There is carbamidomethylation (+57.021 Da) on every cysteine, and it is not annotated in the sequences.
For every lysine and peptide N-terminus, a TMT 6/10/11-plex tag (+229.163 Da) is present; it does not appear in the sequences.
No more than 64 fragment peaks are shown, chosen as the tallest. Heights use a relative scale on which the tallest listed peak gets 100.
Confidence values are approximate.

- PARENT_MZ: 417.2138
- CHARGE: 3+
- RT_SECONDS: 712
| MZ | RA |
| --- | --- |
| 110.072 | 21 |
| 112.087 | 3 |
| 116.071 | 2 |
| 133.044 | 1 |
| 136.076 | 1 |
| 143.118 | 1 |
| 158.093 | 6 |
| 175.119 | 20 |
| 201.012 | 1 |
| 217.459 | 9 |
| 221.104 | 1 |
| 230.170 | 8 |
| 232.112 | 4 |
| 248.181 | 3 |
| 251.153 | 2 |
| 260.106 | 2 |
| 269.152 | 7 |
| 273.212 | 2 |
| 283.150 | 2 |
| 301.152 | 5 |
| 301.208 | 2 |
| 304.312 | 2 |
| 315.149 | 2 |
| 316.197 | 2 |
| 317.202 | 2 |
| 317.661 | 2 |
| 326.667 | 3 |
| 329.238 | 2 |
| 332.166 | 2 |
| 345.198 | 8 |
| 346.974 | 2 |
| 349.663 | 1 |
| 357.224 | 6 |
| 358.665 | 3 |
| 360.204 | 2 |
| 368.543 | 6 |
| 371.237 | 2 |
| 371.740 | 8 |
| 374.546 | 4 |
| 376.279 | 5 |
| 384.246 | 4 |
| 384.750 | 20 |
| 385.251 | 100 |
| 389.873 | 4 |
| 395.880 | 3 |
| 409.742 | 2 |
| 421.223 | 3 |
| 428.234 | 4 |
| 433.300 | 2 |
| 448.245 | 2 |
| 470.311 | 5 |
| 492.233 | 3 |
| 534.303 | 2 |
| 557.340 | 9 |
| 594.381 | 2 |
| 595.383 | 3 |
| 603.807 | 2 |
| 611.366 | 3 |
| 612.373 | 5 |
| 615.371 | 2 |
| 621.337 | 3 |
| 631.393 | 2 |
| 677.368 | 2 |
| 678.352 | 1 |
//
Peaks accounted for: 110.07 is Imm-H; 112.09 is Imm-R-NH3; 158.09 is y1-NH3; 175.12 is y1; 230.17 is cleaved tag; 315.15 is b3++; 317.20 is a1; 345.20 is b1; 349.66 is b4-H2O++; 357.22 is y3-CH4SO; 358.67 is b4++; 395.88 is precursor-CH4SO+++; 421.22 is y3; 428.23 is b2-CH4SO; 470.31 is y4-CH4SO; 492.23 is b2; 534.30 is y4; 557.34 is y5-CH4SO; 621.34 is y5
Top candidate: DM(ox)HSLVM(ox)R (99%)
Molecular formula: C48[13C]4H89N14[15N]O16S2
Explained intensity: 31%
Cleavages seen: 6 of 7
From protein: SPRY domain-containing protein 7 (Spryd7, Q5M7T2)
Taxon: Rattus norvegicus
Neutral mass: 1248.620 Da

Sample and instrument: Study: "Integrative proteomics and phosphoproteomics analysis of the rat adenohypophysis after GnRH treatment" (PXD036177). Species sampled: Rattus norvegicus. enzyme=trypsin. The instrument in this experiment was Q Exactive HF; ions were fragmented by HCD.